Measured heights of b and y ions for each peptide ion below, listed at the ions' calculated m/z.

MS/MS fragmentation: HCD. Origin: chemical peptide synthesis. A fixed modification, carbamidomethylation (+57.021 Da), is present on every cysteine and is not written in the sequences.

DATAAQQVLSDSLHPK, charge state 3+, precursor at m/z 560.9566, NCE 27
147.113 | 46 (y1+);
187.071 | 501 (b2+);
244.166 | 361 (y2+);
288.119 | 209 (b3+);
291.174 | 11 (y5++);
348.687 | 16 (y6++);
359.156 | 51 (b4+);
381.224 | 110 (y3+);
392.203 | 103 (y7++);
430.193 | 48 (b5+);
448.745 | 140 (y8++);
494.309 | 36 (y4+);
498.280 | 102 (y9++);
558.252 | 32 (b6+);
562.309 | 89 (y10++);
581.341 | 172 (y5+);
626.338 | 214 (y11++);
661.857 | 687 (y12++);
686.310 | 75 (b7+);
696.367 | 244 (y6+);
697.375 | 734 (y13++);
747.899 | 972 (y14++);
783.400 | 1000 (y7+);
785.379 | 99 (b8+);
896.484 | 818 (y8+);
995.552 | 238 (y9+);
1123.611 | 138 (y10+);
1322.706 | 13 (y12+)

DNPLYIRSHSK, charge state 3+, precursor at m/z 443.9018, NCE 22
147.113 | 2 (y1+);
230.077 | 135 (b2+);
234.145 | 6 (y2+);
307.672 | 5 (y5++);
327.130 | 2 (b3+);
364.214 | 15 (y6++);
445.746 | 52 (y7++);
502.288 | 46 (y8++);
550.814 | 1000 (y9++);
607.836 | 5 (y10++);
727.421 | 4 (y6+);
890.484 | 11 (y7+);
1003.568 | 1 (y8+)

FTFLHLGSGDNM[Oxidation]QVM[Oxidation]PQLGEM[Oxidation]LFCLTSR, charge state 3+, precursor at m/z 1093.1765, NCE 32
175.119 | 260 (y1+);
249.123 | 107 (b2+);
262.151 | 299 (y2+);
363.199 | 401 (y3+);
476.283 | 298 (y4+);
595.285 | 115 (b11++);
636.313 | 684 (y5+);
646.335 | 341 (b5+);
668.803 | 337 (b12++);
732.832 | 354 (b13++);
759.419 | 394 (b6+);
782.367 | 144 (b14++);
783.382 | 747 (y6+);
784.384 | 1000 (y13++);
816.440 | 201 (b7+);
857.902 | 134 (y14++);
896.466 | 393 (y7+);
903.472 | 117 (b8+);
1043.501 | 253 (y8+);
1075.521 | 257 (b10+);
1172.544 | 149 (y9+);
1189.564 | 296 (b11+);
1229.565 | 747 (y10+);
1336.599 | 269 (b12+);
1342.649 | 426 (y11+);
1464.658 | 129 (b13+);
1563.726 | 276 (b14+);
1567.761 | 646 (y13+);
1710.761 | 176 (b15+);
1714.796 | 110 (y14+)

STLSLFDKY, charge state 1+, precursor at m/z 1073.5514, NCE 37
182.081 | 122 (y1+);
189.087 | 1000 (b2+);
302.171 | 473 (b3+);
310.176 | 687 (y2+);
389.203 | 753 (b4+);
425.203 | 232 (y3+);
502.287 | 39 (b5+);
572.271 | 176 (y4+);
685.356 | 42 (y5+);
772.388 | 32 (y6+)

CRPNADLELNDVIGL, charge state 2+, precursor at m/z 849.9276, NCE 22
132.102 | 6 (y1+);
189.123 | 24 (y2+);
302.207 | 177 (y3+);
317.139 | 36 (b2+);
401.276 | 22 (y4+);
478.716 | 8 (b8++);
516.303 | 14 (y5+);
528.235 | 7 (b4+);
535.258 | 22 (b9++);
592.280 | 30 (b10++);
599.272 | 13 (b5+);
630.346 | 19 (y6+);
649.793 | 638 (b11++);
699.328 | 1000 (b12++);
714.299 | 24 (b6+);
743.430 | 27 (y7+);
755.870 | 618 (b13++);
784.380 | 202 (b14++);
827.383 | 57 (b7+);
872.472 | 17 (y8+);
956.425 | 81 (b8+);
985.556 | 8 (y9+);
1069.510 | 70 (b9+);
1183.552 | 35 (b10+);
1298.579 | 61 (b11+);
1382.716 | 23 (y13+);
1397.648 | 231 (b12+);
1510.732 | 8 (b13+)

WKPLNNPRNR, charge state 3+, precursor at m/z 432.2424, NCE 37
158.094 | 10 (b2++);
175.119 | 90 (y1+);
271.662 | 22 (y4++);
289.162 | 29 (y2+);
315.182 | 6 (b2+);
328.683 | 20 (y5++);
385.704 | 55 (y6++);
412.234 | 3 (b3+);
442.246 | 108 (y7++);
490.773 | 1000 (y8++);
542.316 | 38 (y4+);
554.820 | 43 (y9++);
656.359 | 12 (y5+);
770.402 | 33 (y6+);
883.486 | 15 (y7+);
980.538 | 4 (y8+)

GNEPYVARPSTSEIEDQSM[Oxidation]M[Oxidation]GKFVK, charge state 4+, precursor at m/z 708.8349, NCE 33
147.113 | 460 (y1+);
172.072 | 1000 (b2+);
246.181 | 163 (y2+);
301.114 | 317 (b3+);
393.250 | 279 (y3+);
436.722 | 60 (y7++);
536.265 | 129 (b10++);
544.267 | 76 (y9++);
578.366 | 149 (y5+);
722.844 | 109 (y12++);
725.014 | 76 (y19+++);
758.036 | 113 (y20+++);
812.391 | 203 (y21+++);
844.742 | 160 (y22+++);
872.437 | 132 (y7+);
959.469 | 225 (y8+);
1071.522 | 67 (b10+);
1087.527 | 167 (y9+);
1331.597 | 135 (y11+)

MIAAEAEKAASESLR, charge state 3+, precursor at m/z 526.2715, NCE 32
175.119 | 46 (y1+);
245.132 | 160 (b2+);
288.203 | 8 (y2+);
296.158 | 3 (y5++);
316.169 | 47 (b3+);
375.235 | 50 (y3+);
387.206 | 5 (b4+);
431.243 | 54 (y8++);
495.764 | 26 (y9++);
504.278 | 21 (y4+);
531.283 | 98 (y10++);
591.310 | 109 (y5+);
595.804 | 113 (y11++);
631.323 | 214 (y12++);
662.347 | 172 (y6+);
666.841 | 1000 (y13++);
723.383 | 206 (y14++);
733.384 | 267 (y7+);
861.479 | 115 (y8+);
990.521 | 65 (y9+);
1061.559 | 45 (y10+);
1190.601 | 11 (y11+)